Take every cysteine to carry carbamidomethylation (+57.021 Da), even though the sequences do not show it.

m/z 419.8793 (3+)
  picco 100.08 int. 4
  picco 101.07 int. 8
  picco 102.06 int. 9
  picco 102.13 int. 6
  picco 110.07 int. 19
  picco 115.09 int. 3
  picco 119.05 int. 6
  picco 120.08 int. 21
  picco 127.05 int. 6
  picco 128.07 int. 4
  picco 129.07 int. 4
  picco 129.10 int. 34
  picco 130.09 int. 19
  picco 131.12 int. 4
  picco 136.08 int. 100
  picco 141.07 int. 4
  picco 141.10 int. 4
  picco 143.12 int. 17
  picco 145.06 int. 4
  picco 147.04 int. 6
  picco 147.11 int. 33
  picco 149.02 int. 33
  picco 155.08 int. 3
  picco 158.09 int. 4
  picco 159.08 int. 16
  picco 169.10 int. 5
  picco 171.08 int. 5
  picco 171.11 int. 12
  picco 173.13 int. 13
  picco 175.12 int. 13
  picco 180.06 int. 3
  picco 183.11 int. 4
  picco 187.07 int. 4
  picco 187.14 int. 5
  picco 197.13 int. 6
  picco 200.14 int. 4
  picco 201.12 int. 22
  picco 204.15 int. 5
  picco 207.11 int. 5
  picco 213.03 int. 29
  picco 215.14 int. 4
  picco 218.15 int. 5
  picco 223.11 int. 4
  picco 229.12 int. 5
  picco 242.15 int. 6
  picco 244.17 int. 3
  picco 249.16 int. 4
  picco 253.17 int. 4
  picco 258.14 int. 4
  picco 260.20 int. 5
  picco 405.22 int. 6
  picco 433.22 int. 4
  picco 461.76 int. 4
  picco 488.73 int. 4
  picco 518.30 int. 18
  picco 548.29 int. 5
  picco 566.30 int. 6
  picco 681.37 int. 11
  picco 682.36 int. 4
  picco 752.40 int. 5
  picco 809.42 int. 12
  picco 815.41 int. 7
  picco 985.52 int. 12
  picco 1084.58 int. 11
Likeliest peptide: YGDLGAYGSARK (0.98)
PTMs: none
Theoretical neutral mass: 1256.6149 Da
Share of listed intensity explained: 38%
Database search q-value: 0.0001
Residues whose order the peaks leave open: Y1-D3, G8-R11
Fragment matches: 136.08: Imm-Y, 129.10: y1-H2O, 147.11: y1, 130.09: y1-NH3, 518.30: y5, 809.42: y8, 681.37: y6, 242.15: int. LGA, 405.22: y8++, 752.40: y7, 461.76: y9++

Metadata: Source species: Danio rerio. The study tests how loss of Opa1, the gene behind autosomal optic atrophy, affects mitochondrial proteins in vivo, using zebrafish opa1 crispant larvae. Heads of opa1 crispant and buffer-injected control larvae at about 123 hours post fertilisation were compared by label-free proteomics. The sample: material: larval heads. Proteins were cut into peptides with trypsin. Mass spectrometer: Q Exactive. Fragment m/z values are singly charged equivalents where a charge could be assigned, and as recorded otherwise.